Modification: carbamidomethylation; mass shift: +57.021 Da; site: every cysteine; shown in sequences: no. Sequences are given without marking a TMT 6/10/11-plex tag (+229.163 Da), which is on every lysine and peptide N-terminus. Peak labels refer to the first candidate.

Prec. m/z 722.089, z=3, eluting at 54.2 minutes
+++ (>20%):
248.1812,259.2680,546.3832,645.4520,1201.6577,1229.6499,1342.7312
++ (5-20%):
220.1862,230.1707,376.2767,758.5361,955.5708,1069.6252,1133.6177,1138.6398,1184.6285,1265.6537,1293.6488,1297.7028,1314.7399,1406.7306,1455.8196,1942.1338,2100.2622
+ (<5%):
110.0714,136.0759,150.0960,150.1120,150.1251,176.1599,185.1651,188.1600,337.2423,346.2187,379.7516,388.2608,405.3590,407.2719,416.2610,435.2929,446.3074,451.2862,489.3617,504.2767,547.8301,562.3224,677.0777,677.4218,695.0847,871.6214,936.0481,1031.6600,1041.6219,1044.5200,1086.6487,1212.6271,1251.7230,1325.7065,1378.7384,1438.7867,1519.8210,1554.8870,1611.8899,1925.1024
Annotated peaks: 376.2767 -> y(1) +K; 489.3617 -> y(2) +I; 546.3832 -> y(3) +G; 645.4520 -> y(4) +V; 758.5361 -> y(5) +L; 871.6214 -> y(6) +I; 1031.6600 -> y(7) +C; 379.7516 -> b(3)²⁺ +NKG; 1133.6177 -> b(6) +M(ox)NN; 1293.6488 -> b(7) +C; 1406.7306 -> b(8) +I; 1519.8210 -> b(9) +L; 955.5708 -> b(5)-CH4SO; 1069.6252 -> b(6)-CH4SO; 1229.6499 -> b(7)-CH4SO; 1342.7312 -> b(8)-CH4SO; 1455.8196 -> b(9)-CH4SO; 1554.8870 -> b(10)-CH4SO; 1265.6537 -> a(7); 1378.7384 -> a(8); 230.1707 -> whole tag
Peptide: NKGM(ox)NNCILVGIK (99%)
Mods: oxidation on M4
Explained intensity: 39%
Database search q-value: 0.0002
Source protein: Bifunctional protein PyrR (pyrR, P39765)
Protein positions: 28-40
Observed mass: 2163.245 Da

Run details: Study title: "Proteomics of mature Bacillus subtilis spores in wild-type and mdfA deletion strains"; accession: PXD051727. The biological material was derived from Bacillus subtilis PY79. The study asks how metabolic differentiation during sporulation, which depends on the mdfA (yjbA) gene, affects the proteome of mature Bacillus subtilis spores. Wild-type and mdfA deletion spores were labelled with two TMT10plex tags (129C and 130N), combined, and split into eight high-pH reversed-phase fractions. The sample: strain: PY79; material: mature spores; extract: high pH reversed-phase peptide fraction; fraction: 8. The protease here was trypsin. Spectrometer: Orbitrap Fusion.